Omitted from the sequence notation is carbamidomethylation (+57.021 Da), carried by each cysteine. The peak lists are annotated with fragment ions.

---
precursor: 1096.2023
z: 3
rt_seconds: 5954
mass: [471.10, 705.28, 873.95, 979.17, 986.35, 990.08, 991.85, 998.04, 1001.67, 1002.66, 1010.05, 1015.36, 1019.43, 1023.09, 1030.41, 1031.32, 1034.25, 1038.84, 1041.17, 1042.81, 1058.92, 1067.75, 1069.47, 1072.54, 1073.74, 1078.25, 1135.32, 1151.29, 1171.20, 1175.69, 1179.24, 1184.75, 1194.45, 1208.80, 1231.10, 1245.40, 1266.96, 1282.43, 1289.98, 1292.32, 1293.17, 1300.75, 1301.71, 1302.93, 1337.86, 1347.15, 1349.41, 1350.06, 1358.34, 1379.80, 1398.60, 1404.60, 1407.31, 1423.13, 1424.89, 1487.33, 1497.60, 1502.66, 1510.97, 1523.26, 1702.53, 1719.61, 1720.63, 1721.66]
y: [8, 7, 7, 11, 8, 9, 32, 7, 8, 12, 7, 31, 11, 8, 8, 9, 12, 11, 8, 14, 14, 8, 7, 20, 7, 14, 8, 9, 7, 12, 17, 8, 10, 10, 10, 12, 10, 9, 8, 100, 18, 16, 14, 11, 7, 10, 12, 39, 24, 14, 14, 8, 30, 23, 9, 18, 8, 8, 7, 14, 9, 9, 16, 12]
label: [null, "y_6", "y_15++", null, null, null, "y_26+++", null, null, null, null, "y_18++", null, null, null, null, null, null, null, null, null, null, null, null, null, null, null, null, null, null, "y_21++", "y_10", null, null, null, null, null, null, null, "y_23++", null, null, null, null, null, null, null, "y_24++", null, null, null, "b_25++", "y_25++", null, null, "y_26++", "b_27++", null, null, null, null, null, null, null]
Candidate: ELACDDPEAEQVALLAVDYLNN[Deamidated]HLLQGFK, probability 0.40 or ELACDDPEAEQVALLAVDYLN[Deamidated]NHLLQGFK, probability 0.35 or ELACDDPEAEQVALLAVDYLNNHLLQ[Deamidated]GFK, probability 0.05
Observed mass: 3285.585 Da

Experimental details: The sample was digested using trypsin. The experiment used CID for fragmentation. Fragment m/z values are accurate only to about 0.5.